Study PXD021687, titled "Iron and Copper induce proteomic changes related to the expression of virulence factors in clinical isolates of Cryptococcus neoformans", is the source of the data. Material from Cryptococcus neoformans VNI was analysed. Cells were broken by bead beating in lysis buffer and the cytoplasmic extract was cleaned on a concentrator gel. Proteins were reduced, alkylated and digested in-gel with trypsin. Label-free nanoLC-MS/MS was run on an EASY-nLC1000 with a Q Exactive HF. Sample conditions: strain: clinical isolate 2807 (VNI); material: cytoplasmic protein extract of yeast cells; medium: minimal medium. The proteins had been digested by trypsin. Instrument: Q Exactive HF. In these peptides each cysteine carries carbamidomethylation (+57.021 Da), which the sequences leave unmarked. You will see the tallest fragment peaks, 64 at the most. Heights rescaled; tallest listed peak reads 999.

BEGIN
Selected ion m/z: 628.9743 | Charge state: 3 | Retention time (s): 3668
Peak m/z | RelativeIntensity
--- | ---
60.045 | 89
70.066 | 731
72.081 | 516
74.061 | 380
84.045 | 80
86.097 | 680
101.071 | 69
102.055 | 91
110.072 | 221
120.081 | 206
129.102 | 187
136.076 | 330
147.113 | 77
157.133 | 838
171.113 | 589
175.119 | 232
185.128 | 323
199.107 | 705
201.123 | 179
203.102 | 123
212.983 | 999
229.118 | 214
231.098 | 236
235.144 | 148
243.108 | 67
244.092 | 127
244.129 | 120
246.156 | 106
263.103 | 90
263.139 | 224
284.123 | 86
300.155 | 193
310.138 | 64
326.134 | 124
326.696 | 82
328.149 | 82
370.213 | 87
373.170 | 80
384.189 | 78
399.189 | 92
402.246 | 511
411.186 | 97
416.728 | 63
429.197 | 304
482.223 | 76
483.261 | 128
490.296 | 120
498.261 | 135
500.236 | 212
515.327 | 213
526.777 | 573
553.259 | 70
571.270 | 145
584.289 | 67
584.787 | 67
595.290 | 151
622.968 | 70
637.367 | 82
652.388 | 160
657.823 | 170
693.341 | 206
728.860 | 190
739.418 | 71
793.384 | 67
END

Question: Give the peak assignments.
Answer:
175.119  y1
246.156  y2
402.246  y4
515.327  y5
652.388  y6
326.696  y6^2
739.418  y7
370.213  y7^2
483.261  y9^2
526.777  y10^2
584.289  y11^2
657.823  y12^2
693.341  y13^2
728.860  y14^2
793.384  y15^2
595.290  y17^3
199.107  b2
300.155  b3
429.197  b4
500.236  b5
571.270  b6
411.186  b4-18
482.223  b5-18
553.259  b6-18
74.061  a1
171.113  a2
622.968  precursor-18^3
203.102  internal-TE-28
231.098  internal-TE
263.103  internal-FD
310.138  internal-PTE-18
328.149  internal-PTE
373.170  internal-TEAA
399.189  internal-PTEA
60.045  Imm-S
70.066  Imm-P
72.081  Imm-V
84.045  Imm-E-18
86.097  Imm-L/I
102.055  Imm-E
110.072  Imm-H
120.081  Imm-F
584.787  y11^2 isotope

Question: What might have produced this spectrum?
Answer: TPTEAAFDSPESHIGVAR [confident, 99%]